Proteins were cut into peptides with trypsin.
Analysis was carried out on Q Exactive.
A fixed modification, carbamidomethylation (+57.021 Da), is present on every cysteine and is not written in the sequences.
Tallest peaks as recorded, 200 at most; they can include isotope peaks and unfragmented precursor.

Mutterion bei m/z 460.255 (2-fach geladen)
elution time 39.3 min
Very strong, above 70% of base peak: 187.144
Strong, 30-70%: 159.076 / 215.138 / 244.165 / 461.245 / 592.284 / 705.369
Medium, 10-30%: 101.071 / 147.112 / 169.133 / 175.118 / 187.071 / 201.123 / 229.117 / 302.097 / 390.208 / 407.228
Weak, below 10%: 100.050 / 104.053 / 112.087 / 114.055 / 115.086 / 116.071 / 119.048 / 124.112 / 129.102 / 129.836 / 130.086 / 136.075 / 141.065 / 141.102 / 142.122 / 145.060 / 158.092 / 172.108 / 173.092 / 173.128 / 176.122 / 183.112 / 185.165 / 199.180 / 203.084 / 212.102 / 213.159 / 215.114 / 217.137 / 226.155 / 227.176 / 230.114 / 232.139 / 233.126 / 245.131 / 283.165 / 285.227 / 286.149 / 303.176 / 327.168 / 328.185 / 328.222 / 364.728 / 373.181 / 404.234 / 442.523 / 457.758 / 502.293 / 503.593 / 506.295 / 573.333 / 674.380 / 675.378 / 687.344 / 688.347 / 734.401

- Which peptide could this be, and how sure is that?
  TLLMASAGR
Conf.: secure

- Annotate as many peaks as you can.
    104.053 immonium M
  112.087 immonium R-NH3
  141.065 int. AS-H2O
  158.092 y1-NH3
  159.076 int. AS
  175.118 y1
  176.122 y1 isotope
  187.144 a2
  199.180 int. LL-CO
  203.084 int. MA
  212.102 int. ASA-H2O
  215.114 y2-NH3
  215.138 b2
  217.137 int. LM-CO
  227.176 int. LL
  230.114 int. ASA
  232.139 y2
  245.131 int. LM
  286.149 y3-NH3
  303.176 y3
  328.222 b3
  373.181 y4-NH3
  390.208 y4
  592.284 y6
  705.369 y7
Probable co-eluting peptide: DADIVYPK, charge 2, m/z 460.74; its peaks: y1 147.112, b2 187.071, y2 244.165, b3 302.097, y3 407.228, y4 506.295, y6 734.401